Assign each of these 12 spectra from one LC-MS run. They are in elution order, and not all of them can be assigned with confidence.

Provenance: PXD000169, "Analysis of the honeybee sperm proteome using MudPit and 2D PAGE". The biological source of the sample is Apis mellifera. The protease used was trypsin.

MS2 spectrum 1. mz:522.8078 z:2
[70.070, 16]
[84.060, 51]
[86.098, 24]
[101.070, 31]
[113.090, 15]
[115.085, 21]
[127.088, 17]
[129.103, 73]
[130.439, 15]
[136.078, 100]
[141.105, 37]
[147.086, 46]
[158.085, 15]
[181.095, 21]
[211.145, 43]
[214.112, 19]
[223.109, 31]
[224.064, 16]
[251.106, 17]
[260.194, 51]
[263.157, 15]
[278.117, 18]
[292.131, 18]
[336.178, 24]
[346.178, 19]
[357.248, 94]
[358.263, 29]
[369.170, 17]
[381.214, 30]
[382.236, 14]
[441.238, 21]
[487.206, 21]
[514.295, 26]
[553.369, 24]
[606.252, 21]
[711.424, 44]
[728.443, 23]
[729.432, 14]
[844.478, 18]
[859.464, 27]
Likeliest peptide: LSYQPVPIK (0.99)
Labelled peaks:
- 260.194: y2
- 357.248: y3
- 553.369: y5
- 844.478: y7
- 129.103: y1-H2O
- 346.178: b3-H2O
- 514.295: precursor-NH3++
- 86.098: Imm-L/I
- 101.070: Imm-Q
- 136.078: Imm-Y

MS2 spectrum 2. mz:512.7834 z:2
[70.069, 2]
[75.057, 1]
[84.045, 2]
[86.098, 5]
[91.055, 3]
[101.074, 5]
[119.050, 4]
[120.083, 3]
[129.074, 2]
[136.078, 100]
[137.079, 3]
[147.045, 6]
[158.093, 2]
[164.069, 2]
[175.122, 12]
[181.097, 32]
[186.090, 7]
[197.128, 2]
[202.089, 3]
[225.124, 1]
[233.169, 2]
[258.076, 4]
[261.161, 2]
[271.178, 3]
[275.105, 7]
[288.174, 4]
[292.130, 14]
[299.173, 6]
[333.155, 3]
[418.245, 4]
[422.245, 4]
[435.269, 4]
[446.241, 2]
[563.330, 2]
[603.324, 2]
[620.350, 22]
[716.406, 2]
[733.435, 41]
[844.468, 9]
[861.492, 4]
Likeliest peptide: YQLGQFLR (0.99)
Labelled peaks:
- 435.269: y3
- 563.330: y4
- 620.350: y5
- 733.435: y6
- 861.492: y7
- 292.130: b2
- 158.093: y1-NH3
- 271.178: y2-NH3
- 418.245: y3-NH3
- 603.324: y5-NH3
- 716.406: y6-NH3
- 844.468: y7-NH3
- 275.105: b2-NH3
- 186.090: internal GQ
- 233.169: internal FL-CO
- 261.161: internal FL
- 299.173: internal QLG
- 333.155: internal GQF
- 446.241: internal LGQF
- 84.045: Imm-Q-NH3
- 86.098: Imm-L/I
- 120.083: Imm-F

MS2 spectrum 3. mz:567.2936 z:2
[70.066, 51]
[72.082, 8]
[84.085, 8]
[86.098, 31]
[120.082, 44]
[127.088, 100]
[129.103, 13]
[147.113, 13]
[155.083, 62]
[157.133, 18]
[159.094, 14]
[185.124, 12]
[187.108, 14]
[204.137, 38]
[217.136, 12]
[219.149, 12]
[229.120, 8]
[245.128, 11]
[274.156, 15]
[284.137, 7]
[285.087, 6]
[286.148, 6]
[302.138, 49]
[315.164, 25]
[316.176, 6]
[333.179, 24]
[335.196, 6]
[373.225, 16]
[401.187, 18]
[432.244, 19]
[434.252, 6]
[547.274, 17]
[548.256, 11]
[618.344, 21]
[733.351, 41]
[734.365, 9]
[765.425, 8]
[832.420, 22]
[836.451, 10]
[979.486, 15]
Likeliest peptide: SVDVASSGGGIGK (0.85)
Labelled peaks:
- 147.113: y1
- 204.137: y2
- 187.108: b2
- 302.138: b3
- 129.103: y1-H2O
- 72.082: Imm-V
- 86.098: Imm-L/I

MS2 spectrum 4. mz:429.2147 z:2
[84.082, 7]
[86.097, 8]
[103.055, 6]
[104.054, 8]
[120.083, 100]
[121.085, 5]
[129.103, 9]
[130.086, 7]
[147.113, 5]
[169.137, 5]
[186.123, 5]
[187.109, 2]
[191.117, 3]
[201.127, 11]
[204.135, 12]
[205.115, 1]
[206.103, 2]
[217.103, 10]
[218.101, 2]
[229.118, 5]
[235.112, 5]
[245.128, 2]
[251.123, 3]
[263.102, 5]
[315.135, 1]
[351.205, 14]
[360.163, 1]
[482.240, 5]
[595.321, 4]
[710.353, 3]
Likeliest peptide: FDLMFGK (0.99)
Labelled peaks:
- 147.113: y1
- 204.135: y2
- 351.205: y3
- 482.240: y4
- 595.321: y5
- 710.353: y6
- 263.102: b2
- 129.103: y1-H2O
- 130.086: y1-NH3
- 186.123: y2-H2O
- 187.109: y2-NH3
- 235.112: a2
- 201.127: internal DL-CO
- 229.118: internal DL
- 245.128: internal LM
- 360.163: internal DLM
- 84.082: Imm-K-NH3
- 86.097: Imm-L/I
- 104.054: Imm-M
- 120.083: Imm-F
- 121.085: Imm-F 13C

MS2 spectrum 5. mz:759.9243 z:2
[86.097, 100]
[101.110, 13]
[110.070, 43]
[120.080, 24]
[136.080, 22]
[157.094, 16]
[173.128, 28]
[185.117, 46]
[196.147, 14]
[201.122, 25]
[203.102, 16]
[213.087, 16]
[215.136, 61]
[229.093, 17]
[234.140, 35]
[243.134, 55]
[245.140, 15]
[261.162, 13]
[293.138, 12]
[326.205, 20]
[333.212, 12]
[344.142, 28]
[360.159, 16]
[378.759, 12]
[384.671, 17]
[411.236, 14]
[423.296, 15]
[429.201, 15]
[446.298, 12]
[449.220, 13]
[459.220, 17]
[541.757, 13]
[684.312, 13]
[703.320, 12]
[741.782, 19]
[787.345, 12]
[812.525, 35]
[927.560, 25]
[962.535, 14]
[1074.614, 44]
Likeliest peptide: LETTFDGPVIIVSK (0.99)
Labelled peaks:
- 234.140: y2
- 333.212: y3
- 446.298: y4
- 812.525: y8
- 927.560: y9
- 1074.614: y10
- 243.134: b2
- 215.136: a2
- 203.102: internal TT
- 423.296: internal PVII
- 86.097: Imm-L/I
- 101.110: Imm-K
- 120.080: Imm-F

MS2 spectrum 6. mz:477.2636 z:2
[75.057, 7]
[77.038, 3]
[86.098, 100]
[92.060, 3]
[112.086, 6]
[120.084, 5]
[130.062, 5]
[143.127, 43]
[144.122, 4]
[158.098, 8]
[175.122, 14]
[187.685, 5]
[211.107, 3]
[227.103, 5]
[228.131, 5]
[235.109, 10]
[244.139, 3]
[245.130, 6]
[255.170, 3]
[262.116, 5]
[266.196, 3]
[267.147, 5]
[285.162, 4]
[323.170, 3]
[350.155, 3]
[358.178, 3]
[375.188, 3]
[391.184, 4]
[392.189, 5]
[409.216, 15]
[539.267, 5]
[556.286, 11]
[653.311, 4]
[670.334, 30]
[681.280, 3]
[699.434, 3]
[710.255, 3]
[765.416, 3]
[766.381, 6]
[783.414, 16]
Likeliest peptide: GIINFFSR (0.99)
Labelled peaks:
- 175.122: y1
- 409.216: y3
- 556.286: y4
- 670.334: y5
- 783.414: y6
- 158.098: y1-NH3
- 244.139: y2-H2O
- 245.130: y2-NH3
- 392.189: y3-NH3
- 539.267: y4-NH3
- 653.311: y5-NH3
- 765.416: y6-H2O
- 766.381: y6-NH3
- 266.196: b3-H2O
- 228.131: internal IN
- 235.109: internal FS
- 262.116: internal NF
- 86.098: Imm-L/I
- 112.086: Imm-R-NH3

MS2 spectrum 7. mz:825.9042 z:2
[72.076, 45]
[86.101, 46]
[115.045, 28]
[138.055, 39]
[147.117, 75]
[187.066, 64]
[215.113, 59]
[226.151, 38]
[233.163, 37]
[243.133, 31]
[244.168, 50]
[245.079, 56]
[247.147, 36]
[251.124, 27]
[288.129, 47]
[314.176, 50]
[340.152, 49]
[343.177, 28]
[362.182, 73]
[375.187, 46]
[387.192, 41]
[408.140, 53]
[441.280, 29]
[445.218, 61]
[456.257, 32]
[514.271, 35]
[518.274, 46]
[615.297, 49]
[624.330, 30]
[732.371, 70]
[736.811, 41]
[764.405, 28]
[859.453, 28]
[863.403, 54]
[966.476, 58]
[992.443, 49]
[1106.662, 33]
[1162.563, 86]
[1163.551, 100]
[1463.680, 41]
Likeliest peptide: GGAGFVGLEMGSVWQR (0.90)
Labelled peaks:
- 732.371: y6
- 863.403: y7
- 992.443: y8
- 1162.563: b13
- 1163.551: b13 13C

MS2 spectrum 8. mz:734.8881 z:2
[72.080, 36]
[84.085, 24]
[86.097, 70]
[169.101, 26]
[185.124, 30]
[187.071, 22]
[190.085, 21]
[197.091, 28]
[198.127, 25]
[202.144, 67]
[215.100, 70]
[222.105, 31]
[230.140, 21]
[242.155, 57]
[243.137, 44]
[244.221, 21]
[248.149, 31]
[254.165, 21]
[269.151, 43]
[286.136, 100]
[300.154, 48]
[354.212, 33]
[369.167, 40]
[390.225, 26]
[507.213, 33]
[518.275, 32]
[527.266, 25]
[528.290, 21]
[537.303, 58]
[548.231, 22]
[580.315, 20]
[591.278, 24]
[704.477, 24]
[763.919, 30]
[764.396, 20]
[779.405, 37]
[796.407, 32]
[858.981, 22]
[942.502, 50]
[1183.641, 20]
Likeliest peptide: VDALQYLEFAATK (0.99)
Labelled peaks:
- 248.149: y2
- 390.225: y4
- 537.303: y5
- 779.405: y7
- 942.502: y8
- 1183.641: y10
- 215.100: b2
- 286.136: b3
- 527.266: b5
- 230.140: y2-H2O
- 197.091: b2-H2O
- 300.154: internal DAL
- 72.080: Imm-V
- 86.097: Imm-L/I

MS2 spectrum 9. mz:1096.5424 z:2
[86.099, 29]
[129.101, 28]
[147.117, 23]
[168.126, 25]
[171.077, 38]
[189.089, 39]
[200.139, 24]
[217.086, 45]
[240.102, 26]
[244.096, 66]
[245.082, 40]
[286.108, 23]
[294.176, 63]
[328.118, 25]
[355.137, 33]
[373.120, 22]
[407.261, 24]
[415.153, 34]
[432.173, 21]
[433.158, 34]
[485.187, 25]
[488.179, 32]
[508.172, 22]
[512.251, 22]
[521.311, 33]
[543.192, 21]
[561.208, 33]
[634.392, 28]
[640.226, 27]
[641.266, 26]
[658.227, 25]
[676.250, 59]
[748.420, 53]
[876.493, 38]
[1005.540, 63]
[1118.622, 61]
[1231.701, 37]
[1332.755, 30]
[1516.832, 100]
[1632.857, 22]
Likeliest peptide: STN[Deamidated]EQDPSTLLEQNLNIFK (0.90); STNEQ[Deamidated]DPSTLLEQNLNIFK (0.05)
The site of the modification is ambiguous.
Labelled peaks (first sequence):
- 147.117: y1
- 294.176: y2
- 407.261: y3
- 521.311: y4
- 634.392: y5
- 748.420: y6
- 876.493: y7
- 1005.540: y8
- 1118.622: y9
- 1231.701: y10
- 1332.755: y11
- 1516.832: y13
- 189.089: b2
- 433.158: b4
- 561.208: b5
- 676.250: b6
- 129.101: y1-H2O
- 171.077: b2-H2O
- 286.108: b3-H2O
- 415.153: b4-H2O
- 543.192: b5-H2O
- 658.227: b6-H2O
- 217.086: internal TN[Deamidated]
- 244.096: internal QD
- 86.099: Imm-L/I

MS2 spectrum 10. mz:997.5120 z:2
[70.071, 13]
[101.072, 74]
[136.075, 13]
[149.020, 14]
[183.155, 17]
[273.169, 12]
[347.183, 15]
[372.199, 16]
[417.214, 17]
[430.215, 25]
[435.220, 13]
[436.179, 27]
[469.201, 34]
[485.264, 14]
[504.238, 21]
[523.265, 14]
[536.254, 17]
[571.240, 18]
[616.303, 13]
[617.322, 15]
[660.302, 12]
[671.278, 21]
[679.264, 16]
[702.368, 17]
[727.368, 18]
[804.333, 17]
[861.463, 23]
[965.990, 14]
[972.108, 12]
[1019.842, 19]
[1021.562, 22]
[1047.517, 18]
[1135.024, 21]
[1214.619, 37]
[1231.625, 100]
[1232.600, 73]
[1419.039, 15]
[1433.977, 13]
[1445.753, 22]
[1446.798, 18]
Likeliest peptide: QSYGLTLPSWTNNIFPR (0.80)
Labelled peaks:
- 861.463: y7
- 1047.517: y8
- 1231.625: y10
- 616.303: y10++
- 1445.753: y12
- 436.179: b4
- 1214.619: y10-NH3
- 101.072: a1
- 435.220: internal YGLT
- 136.075: Imm-Y

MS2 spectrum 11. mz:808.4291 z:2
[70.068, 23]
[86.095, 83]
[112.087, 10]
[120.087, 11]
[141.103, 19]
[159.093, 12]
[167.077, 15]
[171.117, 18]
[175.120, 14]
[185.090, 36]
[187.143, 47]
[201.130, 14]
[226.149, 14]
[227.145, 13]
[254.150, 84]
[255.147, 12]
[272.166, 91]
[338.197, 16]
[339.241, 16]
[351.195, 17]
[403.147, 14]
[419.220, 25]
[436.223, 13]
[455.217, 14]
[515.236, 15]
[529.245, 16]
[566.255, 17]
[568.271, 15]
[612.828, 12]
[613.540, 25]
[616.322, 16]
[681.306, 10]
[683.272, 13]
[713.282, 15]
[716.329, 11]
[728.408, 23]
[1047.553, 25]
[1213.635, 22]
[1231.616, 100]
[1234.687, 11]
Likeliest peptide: GLTLPSWTNNIFPR (0.80)
Labelled peaks:
- 175.120: y1
- 1047.553: y8
- 1231.616: y10
- 616.322: y10++
- 171.117: b2
- 272.166: b3
- 255.147: y2-NH3
- 1213.635: y10-H2O
- 254.150: b3-H2O
- 70.068: Imm-P
- 86.095: Imm-L/I
- 112.087: Imm-R-NH3
- 159.093: Imm-W

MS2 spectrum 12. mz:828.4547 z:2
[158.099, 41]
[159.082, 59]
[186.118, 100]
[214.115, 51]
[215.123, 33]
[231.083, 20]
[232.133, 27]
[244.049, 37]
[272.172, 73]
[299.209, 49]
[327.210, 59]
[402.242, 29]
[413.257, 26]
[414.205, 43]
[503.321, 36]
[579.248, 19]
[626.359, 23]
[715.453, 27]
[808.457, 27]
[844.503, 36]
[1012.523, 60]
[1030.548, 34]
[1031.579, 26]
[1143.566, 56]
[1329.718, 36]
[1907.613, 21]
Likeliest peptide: NVLWIADEVLTGLGR (0.99)
Labelled peaks:
- 232.133: y2
- 402.242: y4
- 715.453: y7
- 844.503: y8
- 1030.548: y10
- 1329.718: y12
- 214.115: b2
- 327.210: b3
- 626.359: b5
- 1012.523: y10-H2O
- 186.118: a2
- 299.209: a3
- 413.257: internal LWI